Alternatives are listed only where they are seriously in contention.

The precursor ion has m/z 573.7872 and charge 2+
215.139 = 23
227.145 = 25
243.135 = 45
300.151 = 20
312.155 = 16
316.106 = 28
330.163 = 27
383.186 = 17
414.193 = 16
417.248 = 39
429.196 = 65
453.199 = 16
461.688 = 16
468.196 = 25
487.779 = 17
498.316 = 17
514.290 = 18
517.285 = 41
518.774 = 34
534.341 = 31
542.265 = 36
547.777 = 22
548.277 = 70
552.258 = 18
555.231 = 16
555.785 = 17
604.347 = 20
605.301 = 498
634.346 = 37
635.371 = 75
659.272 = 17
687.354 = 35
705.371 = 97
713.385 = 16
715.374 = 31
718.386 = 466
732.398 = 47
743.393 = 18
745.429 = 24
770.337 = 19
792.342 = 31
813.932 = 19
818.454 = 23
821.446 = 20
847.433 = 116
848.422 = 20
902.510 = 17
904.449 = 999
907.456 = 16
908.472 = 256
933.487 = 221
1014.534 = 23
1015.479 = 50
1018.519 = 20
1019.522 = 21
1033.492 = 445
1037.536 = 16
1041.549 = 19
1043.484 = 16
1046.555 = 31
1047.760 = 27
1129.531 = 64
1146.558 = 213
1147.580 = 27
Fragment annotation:
mz,ion
417.248,y3
548.277,y4
605.301,y5
718.386,y6
847.433,y7
904.449,y8
1033.492,y9
243.135,b2
300.151,b3
429.196,b4
1015.479,y9-H2O
215.139,a2
Best match: IEGELGMEIR, 0.99
Calculated monoisotopic mass: 1145.5751 Da
Precursor mass error: -13.3 ppm
From protein: Very long-chain fatty acid transport protein (PDIGIT_LOCUS12688, A0A9W4XQ36)
Organism: Periconia digitata
Neutral mass: 1145.560 Da
Residues the ladder does not order: E8-R10

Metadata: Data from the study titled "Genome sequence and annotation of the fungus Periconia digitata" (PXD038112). Organism of origin: Periconia digitata. The sample: strain: Y3 (CNCM I-4278); material: mycelium. The digestion used trypsin. For these measurements the instrument was timsTOF Pro.